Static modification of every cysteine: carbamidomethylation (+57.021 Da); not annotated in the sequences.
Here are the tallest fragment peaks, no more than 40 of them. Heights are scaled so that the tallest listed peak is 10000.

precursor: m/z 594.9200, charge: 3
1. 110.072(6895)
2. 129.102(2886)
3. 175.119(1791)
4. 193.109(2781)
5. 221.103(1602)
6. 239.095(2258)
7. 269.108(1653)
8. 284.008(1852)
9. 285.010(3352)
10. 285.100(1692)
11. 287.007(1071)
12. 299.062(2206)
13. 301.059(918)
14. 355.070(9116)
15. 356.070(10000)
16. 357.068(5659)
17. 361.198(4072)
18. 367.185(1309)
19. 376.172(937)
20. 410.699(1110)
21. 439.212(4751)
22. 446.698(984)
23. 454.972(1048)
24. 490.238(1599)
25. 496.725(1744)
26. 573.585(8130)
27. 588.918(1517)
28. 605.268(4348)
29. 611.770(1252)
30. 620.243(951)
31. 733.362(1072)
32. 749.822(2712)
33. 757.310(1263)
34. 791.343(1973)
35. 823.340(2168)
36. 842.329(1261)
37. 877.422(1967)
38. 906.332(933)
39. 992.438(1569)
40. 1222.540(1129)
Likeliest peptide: HM(+15.99)FETEDGSKDEWR - 99%
Modified residues: oxidation on M2; Monoisotopic mass: 1781.7315 Da; Explained intensity: 54%; Protein: Spindlin-1 (SPIN1, Q9Y657); Protein positions: 139-152; Organism: Homo sapiens
Fragment assignments:
1. 110.072(6895) imm H
2. 129.102(2886) none
3. 175.119(1791) y1
4. 193.109(2781) none
5. 221.103(1602) b2-64
6. 239.095(2258) none
7. 269.108(1653) none
8. 284.008(1852) none
9. 285.010(3352) none
10. 285.100(1692) b2
11. 287.007(1071) none
12. 299.062(2206) none
13. 301.059(918) none
14. 355.070(9116) none
15. 356.070(10000) none
16. 357.068(5659) none
17. 361.198(4072) y2
18. 367.185(1309) y5(2+)
19. 376.172(937) none
20. 410.699(1110) y6(2+)
21. 439.212(4751) y7(2+)
22. 446.698(984) none
23. 454.972(1048) none
24. 490.238(1599) y3
25. 496.725(1744) y8(2+)
26. 573.585(8130) precursor-64(3+)
27. 588.918(1517) precursor-18(3+)
28. 605.268(4348) y4
29. 611.770(1252) y10(2+)
30. 620.243(951) none
31. 733.362(1072) y5
32. 749.822(2712) y12(2+)
33. 757.310(1263) none
34. 791.343(1973) y13-64(2+)
35. 823.340(2168) y13(2+)
36. 842.329(1261) b7-64
37. 877.422(1967) y7
38. 906.332(933) b7
39. 992.438(1569) y8
40. 1222.540(1129) y10

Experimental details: Taxonomy: Homo sapiens. Method used for fragmentation: HCD.